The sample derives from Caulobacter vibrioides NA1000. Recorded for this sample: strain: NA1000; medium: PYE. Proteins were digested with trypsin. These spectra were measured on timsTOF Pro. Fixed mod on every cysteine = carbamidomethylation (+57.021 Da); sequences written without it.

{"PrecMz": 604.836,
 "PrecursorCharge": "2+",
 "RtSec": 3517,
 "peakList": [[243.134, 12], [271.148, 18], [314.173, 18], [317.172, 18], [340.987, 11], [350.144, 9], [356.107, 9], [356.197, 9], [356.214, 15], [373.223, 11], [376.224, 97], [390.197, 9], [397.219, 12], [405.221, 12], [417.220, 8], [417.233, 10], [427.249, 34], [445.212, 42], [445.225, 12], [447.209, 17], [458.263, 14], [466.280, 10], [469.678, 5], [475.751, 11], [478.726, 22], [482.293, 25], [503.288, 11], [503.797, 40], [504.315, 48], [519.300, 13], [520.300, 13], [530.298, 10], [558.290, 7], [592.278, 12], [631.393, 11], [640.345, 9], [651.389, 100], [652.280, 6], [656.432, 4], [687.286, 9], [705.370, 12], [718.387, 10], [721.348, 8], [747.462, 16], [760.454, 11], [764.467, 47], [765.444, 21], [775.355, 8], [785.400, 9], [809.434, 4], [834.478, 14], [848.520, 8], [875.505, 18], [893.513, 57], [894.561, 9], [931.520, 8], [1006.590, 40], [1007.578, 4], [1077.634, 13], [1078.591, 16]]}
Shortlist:
  MALELFKPFI - 0.99
Chemical formula: C60H93N11O13S
Monoisotopic mass: 1207.6675 Da
Bond coverage: 7 of 9
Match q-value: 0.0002
From protein: DNA-directed RNA polymerase subunit beta' (rpoC, Q9AAU1)
Organism: Caulobacter vibrioides
Termini: one end was not made by the enzyme
Peaks accounted for: 243.134 is internal LE; 314.173 is internal ALE; 373.223 is internal FKP; 376.224 is y3; 417.233 is b7^2+; 445.212 is b4; 503.288 is internal LELF; 503.797 is y8^2+; 504.315 is y4; 530.298 is b9-18^2+; 558.290 is b5; 651.389 is y5; 705.370 is b6; 764.467 is y6; 875.505 is y7-18; 893.513 is y7; 1006.590 is y8; 1077.634 is y9